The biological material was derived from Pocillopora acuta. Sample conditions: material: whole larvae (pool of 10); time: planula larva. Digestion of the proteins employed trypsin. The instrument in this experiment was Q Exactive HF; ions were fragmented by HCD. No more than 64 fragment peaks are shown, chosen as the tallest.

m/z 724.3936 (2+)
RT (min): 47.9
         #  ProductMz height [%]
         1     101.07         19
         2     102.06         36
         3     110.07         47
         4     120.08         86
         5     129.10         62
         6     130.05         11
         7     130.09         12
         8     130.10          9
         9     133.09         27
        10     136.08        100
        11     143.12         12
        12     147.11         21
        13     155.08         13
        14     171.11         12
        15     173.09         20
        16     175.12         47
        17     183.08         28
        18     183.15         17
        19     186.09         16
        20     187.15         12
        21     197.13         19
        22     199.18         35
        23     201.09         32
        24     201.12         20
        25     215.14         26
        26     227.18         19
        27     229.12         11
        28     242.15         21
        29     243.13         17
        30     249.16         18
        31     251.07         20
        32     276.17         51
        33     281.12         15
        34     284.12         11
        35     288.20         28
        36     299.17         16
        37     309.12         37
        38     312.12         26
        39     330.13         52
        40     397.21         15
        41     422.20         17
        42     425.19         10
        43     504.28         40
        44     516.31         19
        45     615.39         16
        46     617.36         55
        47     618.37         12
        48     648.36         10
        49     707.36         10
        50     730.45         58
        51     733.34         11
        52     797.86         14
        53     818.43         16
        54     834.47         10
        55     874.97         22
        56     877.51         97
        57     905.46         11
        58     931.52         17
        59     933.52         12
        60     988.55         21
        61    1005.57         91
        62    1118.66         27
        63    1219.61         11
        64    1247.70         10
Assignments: 175.12: y1 +R; 288.20: y2 +I; 504.28: y4 +SE; 617.36: y5 +L; 730.45: y6 +I; 877.51: y7 +F; 1005.57: y8 +Q; 1118.66: y9 +I; 1247.70: y10 +E; 201.09: b2 +EA; 330.13: b3 +E; 988.55: y8-NH3; 183.08: b2-H2O; 312.12: b3-H2O; 102.06: a1; 173.09: a2; 199.18: int IL-CO; 201.12: int LS; 215.14: int EI-CO; 227.18: int IL; 242.15: int IQ; 243.13: int EI; 101.07: Q immonium; 120.08: F immonium
Assignment: EAEIQFILSEIR - 99%
Chemical formula: C65H106N16O21
Share of listed intensity explained: 53%
Cleavages seen: 9 of 11
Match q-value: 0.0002
Precursor neutral mass: 1446.773 Da